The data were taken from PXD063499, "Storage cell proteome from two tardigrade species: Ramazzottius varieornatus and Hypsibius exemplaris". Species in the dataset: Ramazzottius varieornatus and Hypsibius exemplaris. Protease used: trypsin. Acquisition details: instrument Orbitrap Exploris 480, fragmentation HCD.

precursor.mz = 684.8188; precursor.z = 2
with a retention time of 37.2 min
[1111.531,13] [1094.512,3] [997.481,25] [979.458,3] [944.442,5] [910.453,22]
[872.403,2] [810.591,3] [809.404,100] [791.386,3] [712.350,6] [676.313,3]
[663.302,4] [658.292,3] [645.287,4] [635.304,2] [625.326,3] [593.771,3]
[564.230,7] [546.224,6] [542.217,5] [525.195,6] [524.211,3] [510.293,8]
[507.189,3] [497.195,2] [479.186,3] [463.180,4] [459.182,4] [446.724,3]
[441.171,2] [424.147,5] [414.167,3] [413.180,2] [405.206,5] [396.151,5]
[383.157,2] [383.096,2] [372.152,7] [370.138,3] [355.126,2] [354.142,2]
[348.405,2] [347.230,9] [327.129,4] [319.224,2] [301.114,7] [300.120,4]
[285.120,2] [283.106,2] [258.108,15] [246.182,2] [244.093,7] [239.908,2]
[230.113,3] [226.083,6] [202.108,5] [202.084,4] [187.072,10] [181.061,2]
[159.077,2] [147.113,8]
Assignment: AGENSTPSDYTVK
Confidence: 99%
Modifications: none; Elemental formula: C57H89N15O24; Monoisotopic mass: 1367.6205 Da; Mass error: +1.9 ppm; Cleavages seen: 10 of 12; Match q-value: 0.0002; Protein's organism: Ramazzottius varieornatus; Neutral mass: 1367.623 Da
Peak annotations:
[1111.531,13](y10) [1094.512,3](y10-NH3) [997.481,25](y9) [979.458,3](?) [944.442,5](?) [910.453,22](y8)
[872.403,2](?) [810.591,3](?) [809.404,100](y7) [791.386,3](y7-H2O) [712.350,6](y6) [676.313,3](precursor-NH3++)
[663.302,4](int. PSDYTV) [658.292,3](?) [645.287,4](?) [635.304,2](?) [625.326,3](y5) [593.771,3](?)
[564.230,7](int. PSDYT) [546.224,6](?) [542.217,5](b6-H2O) [525.195,6](?) [524.211,3](?) [510.293,8](y4)
[507.189,3](?) [497.195,2](?) [479.186,3](?) [463.180,4](int. PSDY) [459.182,4](b5) [446.724,3](y8-H2O++)
[441.171,2](b5-H2O) [424.147,5](?) [414.167,3](?) [413.180,2](?) [405.206,5](y7++) [396.151,5](?)
[383.157,2](?) [383.096,2](?) [372.152,7](b4) [370.138,3](?) [355.126,2](b4-NH3) [354.142,2](b4-H2O)
[348.405,2](?) [347.230,9](y3) [327.129,4](?) [319.224,2](?) [301.114,7](int. GEN) [300.120,4](int. PSD)
[285.120,2](?) [283.106,2](int. GEN-H2O) [258.108,15](b3) [246.182,2](y2) [244.093,7](int. EN) [239.908,2](?)
[230.113,3](a3) [226.083,6](int. EN-H2O) [202.108,5](?) [202.084,4](int. NS) [187.072,10](int. GE) [181.061,2](?)
[159.077,2](int. GE-CO) [147.113,8](y1)